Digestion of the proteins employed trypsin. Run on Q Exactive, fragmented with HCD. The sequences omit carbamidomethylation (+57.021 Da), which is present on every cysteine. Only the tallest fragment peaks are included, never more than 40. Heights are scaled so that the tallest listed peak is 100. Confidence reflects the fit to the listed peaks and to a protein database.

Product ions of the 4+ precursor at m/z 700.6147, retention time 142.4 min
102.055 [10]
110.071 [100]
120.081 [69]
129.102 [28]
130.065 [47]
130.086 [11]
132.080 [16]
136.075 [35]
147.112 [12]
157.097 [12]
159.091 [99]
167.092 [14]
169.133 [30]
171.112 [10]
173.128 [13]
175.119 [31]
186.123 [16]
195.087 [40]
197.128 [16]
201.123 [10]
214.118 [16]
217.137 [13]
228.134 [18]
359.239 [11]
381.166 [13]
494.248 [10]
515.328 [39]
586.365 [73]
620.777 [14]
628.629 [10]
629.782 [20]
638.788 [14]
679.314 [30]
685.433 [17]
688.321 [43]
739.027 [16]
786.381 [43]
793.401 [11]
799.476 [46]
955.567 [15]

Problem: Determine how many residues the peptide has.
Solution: It has 27 residues.

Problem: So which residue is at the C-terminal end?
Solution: R, that is, arginine.

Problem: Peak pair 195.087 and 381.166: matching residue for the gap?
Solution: The gap is 186.079, which matches tryptophan (W), residue mass 186.079.

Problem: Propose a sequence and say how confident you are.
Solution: HGWIIGEHGDSSVPVWSGVNVAGVALR - confident

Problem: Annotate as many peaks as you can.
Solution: 175.119 (y1+) | 359.239 (y3+) | 515.328 (y5+) | 586.365 (y6+) | 685.433 (y7+) | 799.476 (y8+) | 955.567 (y10+) | 195.087 (b2+) | 381.166 (b3+) | 494.248 (b4+) | 793.401 (b7+) | 638.788 (b12++) | 688.321 (b13++) | 786.381 (b15++) | 629.782 (b12-H2O++) | 679.314 (b13-H2O++) | 167.092 (a2+) | 129.102 (internal GV-CO) | 157.097 (internal GV) | 169.133 (internal VP-CO) | 171.112 (internal IG) | 186.123 (internal VN-CO) | 197.128 (internal VP) | 214.118 (internal VN) | 228.134 (internal VAG) | 102.055 (imm(E)) | 110.071 (imm(H)) | 159.091 (imm(W))

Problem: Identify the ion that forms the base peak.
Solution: The identity of the m/z 110.071 peak is imm(H): the immonium ion of histidine.

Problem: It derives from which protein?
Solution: L-lactate dehydrogenase (Bma-ldh-1, A0A0I9N7Y1), residues 204 to 230.